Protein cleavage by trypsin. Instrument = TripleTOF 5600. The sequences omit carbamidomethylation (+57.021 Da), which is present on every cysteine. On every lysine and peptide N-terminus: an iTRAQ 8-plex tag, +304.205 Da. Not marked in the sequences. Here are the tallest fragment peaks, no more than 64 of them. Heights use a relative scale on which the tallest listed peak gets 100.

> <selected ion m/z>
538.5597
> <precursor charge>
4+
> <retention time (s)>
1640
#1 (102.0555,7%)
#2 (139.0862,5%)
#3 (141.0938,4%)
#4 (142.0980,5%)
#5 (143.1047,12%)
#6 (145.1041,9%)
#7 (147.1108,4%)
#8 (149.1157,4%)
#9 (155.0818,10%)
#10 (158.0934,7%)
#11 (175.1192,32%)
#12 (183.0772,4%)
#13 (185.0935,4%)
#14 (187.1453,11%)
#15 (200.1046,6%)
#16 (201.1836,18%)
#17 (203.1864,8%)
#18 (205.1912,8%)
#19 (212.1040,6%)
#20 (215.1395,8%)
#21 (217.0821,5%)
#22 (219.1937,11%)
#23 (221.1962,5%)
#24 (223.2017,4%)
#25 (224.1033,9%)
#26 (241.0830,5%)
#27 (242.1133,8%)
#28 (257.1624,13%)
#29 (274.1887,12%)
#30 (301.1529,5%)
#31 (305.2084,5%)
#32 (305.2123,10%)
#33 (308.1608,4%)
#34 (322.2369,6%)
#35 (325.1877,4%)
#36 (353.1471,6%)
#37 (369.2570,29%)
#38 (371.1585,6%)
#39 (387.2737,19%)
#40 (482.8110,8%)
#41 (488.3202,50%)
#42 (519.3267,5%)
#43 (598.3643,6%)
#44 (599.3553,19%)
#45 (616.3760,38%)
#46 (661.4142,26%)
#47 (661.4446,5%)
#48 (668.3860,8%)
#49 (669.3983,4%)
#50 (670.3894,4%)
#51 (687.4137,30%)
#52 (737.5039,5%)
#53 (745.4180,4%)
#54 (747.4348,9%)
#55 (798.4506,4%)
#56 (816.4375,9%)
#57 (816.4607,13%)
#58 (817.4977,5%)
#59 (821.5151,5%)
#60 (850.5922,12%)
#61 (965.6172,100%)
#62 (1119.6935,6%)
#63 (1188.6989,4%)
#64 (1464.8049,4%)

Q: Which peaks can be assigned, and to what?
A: y1 +R at 175.1192; y2 +V at 274.1887; y3 +L at 387.2737; y4 +T at 488.3202; y5 +Q at 616.3760; y6 +A at 687.4137; y7 +E at 816.4607; b1 +K at 737.5039; b1²⁺ at 369.2570; b2 +L at 850.5922; b3 +D at 965.6172; b5 +PG at 1119.6935; b7²⁺ +SE at 668.3860; b8 +E at 1464.8049; y1-NH3 at 158.0934; y2-NH3 at 257.1624; y5-H2O at 598.3643; y5-NH3 at 599.3553; y6-H2O at 669.3983; y6-NH3 at 670.3894; y7-H2O at 798.4506; b6-H2O at 1188.6989; internal-PG at 155.0818; internal-TL-CO at 187.1453; internal-TL at 215.1395; internal-SE at 217.0821; internal-PGS-H2O at 224.1033; internal-PGS at 242.1133; imm(E) at 102.0555; whole tag at 305.2123

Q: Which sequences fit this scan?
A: KLDPGSEEAQTLVR
Match confidence: almost certain, 99%